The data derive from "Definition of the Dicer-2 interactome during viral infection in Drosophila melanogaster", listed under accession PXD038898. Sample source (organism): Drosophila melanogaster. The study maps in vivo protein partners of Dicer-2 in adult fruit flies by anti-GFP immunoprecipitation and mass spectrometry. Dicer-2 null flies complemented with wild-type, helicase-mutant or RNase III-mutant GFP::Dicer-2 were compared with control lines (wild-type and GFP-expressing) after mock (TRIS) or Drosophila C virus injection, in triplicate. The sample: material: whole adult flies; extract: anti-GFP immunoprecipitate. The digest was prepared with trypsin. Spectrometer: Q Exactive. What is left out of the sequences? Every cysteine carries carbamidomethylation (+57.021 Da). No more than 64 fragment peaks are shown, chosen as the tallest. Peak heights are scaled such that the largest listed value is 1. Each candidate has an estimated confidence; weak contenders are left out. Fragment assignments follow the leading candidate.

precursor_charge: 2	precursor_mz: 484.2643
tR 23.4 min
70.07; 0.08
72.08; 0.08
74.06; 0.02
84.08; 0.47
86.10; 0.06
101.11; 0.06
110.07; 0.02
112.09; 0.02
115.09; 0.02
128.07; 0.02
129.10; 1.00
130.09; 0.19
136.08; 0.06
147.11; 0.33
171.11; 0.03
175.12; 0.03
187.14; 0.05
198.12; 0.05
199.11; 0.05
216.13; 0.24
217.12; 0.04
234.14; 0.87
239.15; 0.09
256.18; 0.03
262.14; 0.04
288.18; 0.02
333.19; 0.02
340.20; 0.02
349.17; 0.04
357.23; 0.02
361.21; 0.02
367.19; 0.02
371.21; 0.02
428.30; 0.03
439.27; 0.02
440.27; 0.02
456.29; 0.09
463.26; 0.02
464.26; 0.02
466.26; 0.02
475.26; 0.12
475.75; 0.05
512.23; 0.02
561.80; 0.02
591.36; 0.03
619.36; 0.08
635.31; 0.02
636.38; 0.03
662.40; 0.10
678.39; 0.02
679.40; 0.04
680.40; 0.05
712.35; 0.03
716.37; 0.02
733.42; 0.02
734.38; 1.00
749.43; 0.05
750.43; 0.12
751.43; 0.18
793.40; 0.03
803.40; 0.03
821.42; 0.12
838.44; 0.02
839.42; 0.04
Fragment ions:
- Imm-V, 72.08
- Imm-T, 74.06
- Imm-K-NH3, 84.08
- Imm-K, 101.11
- Imm-R-NH3, 112.09
- y1-H2O, 129.10
- y1-NH3, 130.09
- Imm-Y, 136.08
- y1, 147.11
- y2-H2O, 216.13
- y2-NH3, 217.12
- y2, 234.14
- b2-NH3, 239.15
- b2, 256.18
- b3-NH3, 340.20
- y3, 349.17
- b3, 357.23
- a4, 428.30
- b4-NH3, 439.27
- b4, 456.29
- precursor-H2O++, 475.26
- precursor-NH3++, 475.75
- y4, 512.23
- a5, 591.36
- b5, 619.36
- y6, 712.35
- b6-H2O, 716.37
- b6, 734.38
- b7-H2O, 803.40
- b7, 821.42
Plausible peptides:
- VRTVYDSK - secure
Modifications: none
Molecular formula: C42H70N12O14
Share of listed intensity explained: 79%
Backbone bonds with an ion: 6 of 7